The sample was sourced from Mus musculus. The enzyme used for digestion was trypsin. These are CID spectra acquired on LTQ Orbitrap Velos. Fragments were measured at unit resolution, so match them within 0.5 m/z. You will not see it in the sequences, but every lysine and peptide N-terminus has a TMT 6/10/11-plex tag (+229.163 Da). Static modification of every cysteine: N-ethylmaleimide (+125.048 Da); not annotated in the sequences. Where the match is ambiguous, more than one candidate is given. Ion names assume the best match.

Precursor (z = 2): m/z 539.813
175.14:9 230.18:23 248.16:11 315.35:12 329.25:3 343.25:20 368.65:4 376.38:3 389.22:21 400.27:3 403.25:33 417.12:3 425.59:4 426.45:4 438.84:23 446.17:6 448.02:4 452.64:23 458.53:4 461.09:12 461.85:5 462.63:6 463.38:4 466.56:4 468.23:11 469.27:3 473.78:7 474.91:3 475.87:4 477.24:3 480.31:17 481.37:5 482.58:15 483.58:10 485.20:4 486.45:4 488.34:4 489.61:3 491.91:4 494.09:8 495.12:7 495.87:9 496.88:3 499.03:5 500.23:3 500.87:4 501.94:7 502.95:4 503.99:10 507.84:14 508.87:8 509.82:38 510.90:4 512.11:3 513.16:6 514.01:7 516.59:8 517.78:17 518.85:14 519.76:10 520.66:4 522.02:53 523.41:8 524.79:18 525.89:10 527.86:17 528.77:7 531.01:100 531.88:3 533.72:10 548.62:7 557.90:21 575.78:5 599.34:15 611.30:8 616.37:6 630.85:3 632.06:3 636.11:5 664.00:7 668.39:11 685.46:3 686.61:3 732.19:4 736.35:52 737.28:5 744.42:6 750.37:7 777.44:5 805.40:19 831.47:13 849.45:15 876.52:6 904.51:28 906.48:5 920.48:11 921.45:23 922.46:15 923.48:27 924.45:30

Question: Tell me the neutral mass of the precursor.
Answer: From (m/z − 1.00728) × 2 we get 1077.611 Da.

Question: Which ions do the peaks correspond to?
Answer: 175.14 y1 +R, 468.23 y4 +GHV, 599.34 y5 +M, 736.35 y6 +H, 343.25 b1 +L, 480.31 b2 +H, 611.30 b3 +M, 668.39 b4 +G, 805.40 b5 +H, 403.25 b5(2+), 904.51 b6 +V, 315.35 a1, 777.44 a5, 876.52 a6, 531.01 parent-H2O(2+), 469.27 y4 M+1, 481.37 b2 M+1, 737.28 y6 M+1

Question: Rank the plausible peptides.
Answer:
1) LHMGHVR [98%]

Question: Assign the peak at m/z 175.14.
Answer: The peak at m/z 175.14 is assigned to y1, which represents the last residue (R), charge 1+.

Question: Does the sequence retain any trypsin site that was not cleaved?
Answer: None present.

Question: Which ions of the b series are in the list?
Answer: b1, b2, b3, b4, b5 and b6.